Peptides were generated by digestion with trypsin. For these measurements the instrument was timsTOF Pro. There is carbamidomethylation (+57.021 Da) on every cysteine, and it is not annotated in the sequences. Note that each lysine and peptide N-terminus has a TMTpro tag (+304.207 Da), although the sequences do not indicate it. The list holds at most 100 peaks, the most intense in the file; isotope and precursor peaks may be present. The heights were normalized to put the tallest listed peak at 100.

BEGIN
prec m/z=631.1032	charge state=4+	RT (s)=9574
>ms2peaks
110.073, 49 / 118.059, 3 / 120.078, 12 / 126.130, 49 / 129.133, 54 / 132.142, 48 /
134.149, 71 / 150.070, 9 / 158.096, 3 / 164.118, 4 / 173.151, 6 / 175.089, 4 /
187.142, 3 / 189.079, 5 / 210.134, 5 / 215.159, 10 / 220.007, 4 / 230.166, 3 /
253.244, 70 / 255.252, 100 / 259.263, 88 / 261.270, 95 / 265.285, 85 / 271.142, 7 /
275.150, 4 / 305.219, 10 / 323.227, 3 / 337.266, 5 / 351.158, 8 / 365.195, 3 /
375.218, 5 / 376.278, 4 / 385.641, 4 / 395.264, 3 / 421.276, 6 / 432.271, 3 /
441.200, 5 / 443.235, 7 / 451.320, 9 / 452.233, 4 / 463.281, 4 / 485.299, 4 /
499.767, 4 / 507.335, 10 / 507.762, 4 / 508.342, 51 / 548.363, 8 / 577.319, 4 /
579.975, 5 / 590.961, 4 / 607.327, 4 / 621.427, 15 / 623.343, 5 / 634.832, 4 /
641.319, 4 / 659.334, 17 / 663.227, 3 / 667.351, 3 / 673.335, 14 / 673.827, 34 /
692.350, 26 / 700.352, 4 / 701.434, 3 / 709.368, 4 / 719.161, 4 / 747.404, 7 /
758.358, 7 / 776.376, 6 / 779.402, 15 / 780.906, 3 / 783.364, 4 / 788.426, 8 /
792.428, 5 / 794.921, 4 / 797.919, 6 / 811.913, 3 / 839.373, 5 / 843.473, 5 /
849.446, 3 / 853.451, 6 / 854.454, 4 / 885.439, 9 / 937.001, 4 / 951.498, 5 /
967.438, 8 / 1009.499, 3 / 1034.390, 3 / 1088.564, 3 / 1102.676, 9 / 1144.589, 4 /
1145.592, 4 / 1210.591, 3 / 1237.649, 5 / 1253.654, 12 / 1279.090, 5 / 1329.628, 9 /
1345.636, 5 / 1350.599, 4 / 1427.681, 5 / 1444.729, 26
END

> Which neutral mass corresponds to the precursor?
Computed: 2520.384 Da. Method: (m/z − 1.00728) × 4.

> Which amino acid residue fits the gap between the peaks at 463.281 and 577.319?
The gap is 114.038, which matches asparagine (N), residue mass 114.043.

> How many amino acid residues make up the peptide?
17 amino acid residues.

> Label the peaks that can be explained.
451.320  y1
508.342  y2
621.427  y3
463.281  b2
577.319  b3
692.350  b4
839.373  b5
967.438  b6
1345.636  b9
673.335  b9^2
1444.729  b10
779.402  b11^2
1144.589  b8-CH4SO
1427.681  b10-NH3
885.439  b13-H2O^2
110.073  H immonium
126.130  reporter ion
129.133  reporter ion
132.142  reporter ion
134.149  reporter ion
1145.592  b8-CH4SO M+1

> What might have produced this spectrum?
GTNDM[Oxidation]QLQHVIETLIGK (99%)

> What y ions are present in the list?
y1, y2 and y3.